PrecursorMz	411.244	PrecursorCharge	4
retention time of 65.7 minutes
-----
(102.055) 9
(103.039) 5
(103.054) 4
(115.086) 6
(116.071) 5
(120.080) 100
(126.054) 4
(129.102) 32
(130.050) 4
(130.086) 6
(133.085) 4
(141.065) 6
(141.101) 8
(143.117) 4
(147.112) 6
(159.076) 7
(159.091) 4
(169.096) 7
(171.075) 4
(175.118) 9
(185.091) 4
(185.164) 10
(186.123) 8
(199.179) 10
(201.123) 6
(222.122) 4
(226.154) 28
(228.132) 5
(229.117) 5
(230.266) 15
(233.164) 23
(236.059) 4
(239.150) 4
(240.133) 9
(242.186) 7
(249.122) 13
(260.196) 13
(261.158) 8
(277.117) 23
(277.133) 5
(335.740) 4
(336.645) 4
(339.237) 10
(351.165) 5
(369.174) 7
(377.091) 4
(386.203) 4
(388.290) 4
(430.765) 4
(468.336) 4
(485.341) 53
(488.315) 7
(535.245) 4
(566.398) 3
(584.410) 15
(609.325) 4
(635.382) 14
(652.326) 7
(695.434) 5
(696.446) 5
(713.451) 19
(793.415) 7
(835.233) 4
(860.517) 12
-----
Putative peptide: QKEPSVLFEVPKLK (very strong)
PTMs: none
Matched intensity: 68%
Bonds covered: 8 of 13
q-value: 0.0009
Protein match: Synaptotagmin-like protein 4 (SYTL4, Q96C24)
Organism: Homo sapiens
Observed mass: 1640.947 Da
Residues whose order the peaks leave open: Q1-E3, P4-L7
Fragment ions:
-----
(102.055) 9 (imm(E))
(103.039) 5 (n/a)
(103.054) 4 (n/a)
(115.086) 6 (n/a)
(116.071) 5 (n/a)
(120.080) 100 (b2-18^2)
(126.054) 4 (n/a)
(129.102) 32 (y1-18)
(130.050) 4 (n/a)
(130.086) 6 (y1-17)
(133.085) 4 (n/a)
(141.065) 6 (n/a)
(141.101) 8 (n/a)
(143.117) 4 (n/a)
(147.112) 6 (y1)
(159.076) 7 (n/a)
(159.091) 4 (n/a)
(169.096) 7 (n/a)
(171.075) 4 (n/a)
(175.118) 9 (n/a)
(185.091) 4 (b3-17^2)
(185.164) 10 (n/a)
(186.123) 8 (n/a)
(199.179) 10 (n/a)
(201.123) 6 (int(EV-28))
(222.122) 4 (n/a)
(226.154) 28 (int(PK))
(228.132) 5 (n/a)
(229.117) 5 (int(EV))
(230.266) 15 (n/a)
(233.164) 23 (int(LF-28))
(236.059) 4 (n/a)
(239.150) 4 (b2-18)
(240.133) 9 (b2-17)
(242.186) 7 (y2-18)
(249.122) 13 (int(FE-28))
(260.196) 13 (y2)
(261.158) 8 (int(LF))
(277.117) 23 (int(FE))
(277.133) 5 (b5-17^2)
(335.740) 4 (n/a)
(336.645) 4 (n/a)
(339.237) 10 (int(PKL))
(351.165) 5 (n/a)
(369.174) 7 (b3-17)
(377.091) 4 (n/a)
(386.203) 4 (b3)
(388.290) 4 (y3)
(430.765) 4 (y7^2)
(468.336) 4 (n/a)
(485.341) 53 (y4)
(488.315) 7 (n/a)
(535.245) 4 (n/a)
(566.398) 3 (n/a)
(584.410) 15 (y5)
(609.325) 4 (n/a)
(635.382) 14 (n/a)
(652.326) 7 (b6-17)
(695.434) 5 (n/a)
(696.446) 5 (n/a)
(713.451) 19 (y6)
(793.415) 7 (n/a)
(835.233) 4 (n/a)
(860.517) 12 (y7)
-----

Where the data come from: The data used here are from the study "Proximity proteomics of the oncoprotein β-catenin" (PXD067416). Sample source (organism): Homo sapiens. Recorded for this sample: strain: HEK293T; material: cells, streptavidin pull-down of biotinylated proteins; treatment: biotin; dose: 500 µM biotin; time: 3 h biotin labelling; medium: DMEM with 10% fetal bovine serum. Proteins were digested with trypsin. Precursors were fragmented using HCD; instrument: LTQ Orbitrap Velos.